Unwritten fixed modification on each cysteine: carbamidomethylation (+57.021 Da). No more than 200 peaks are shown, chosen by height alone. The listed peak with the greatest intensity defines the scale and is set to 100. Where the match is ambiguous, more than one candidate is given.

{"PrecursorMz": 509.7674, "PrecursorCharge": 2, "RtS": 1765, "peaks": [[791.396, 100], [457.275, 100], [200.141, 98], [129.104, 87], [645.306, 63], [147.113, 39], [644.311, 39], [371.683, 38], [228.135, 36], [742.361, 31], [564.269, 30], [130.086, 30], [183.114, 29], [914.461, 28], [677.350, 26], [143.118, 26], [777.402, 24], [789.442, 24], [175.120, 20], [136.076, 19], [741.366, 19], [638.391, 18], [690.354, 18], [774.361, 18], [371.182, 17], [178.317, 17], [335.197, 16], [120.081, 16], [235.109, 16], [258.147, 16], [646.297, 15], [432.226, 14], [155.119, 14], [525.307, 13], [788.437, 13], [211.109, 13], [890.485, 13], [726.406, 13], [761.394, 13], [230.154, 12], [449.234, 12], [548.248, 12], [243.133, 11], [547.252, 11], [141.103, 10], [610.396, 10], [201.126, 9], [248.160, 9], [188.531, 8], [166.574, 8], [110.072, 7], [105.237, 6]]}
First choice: NLNLDNSTK, confident, 99%
Modified residues: none
Calculated monoisotopic mass: 1017.5091 Da
Precursor mass error: +10.9 ppm
Bond coverage: 7 of 8
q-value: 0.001
Order not shown by the fragments: N1-L2
Assignments: 147.113 is y1 | 248.160 is y2 | 335.197 is y3 | 449.234 is y4 | 564.269 is y5 | 677.350 is y6 | 791.396 is y7 | 228.135 is b2 | 129.104 is y1-H2O | 130.086 is y1-NH3 | 230.154 is y2-H2O | 774.361 is y7-NH3 | 211.109 is b2-NH3 | 200.141 is a2

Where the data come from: Digestion of the proteins employed trypsin. Instrument = Orbitrap Fusion Lumos; fragmentation = HCD.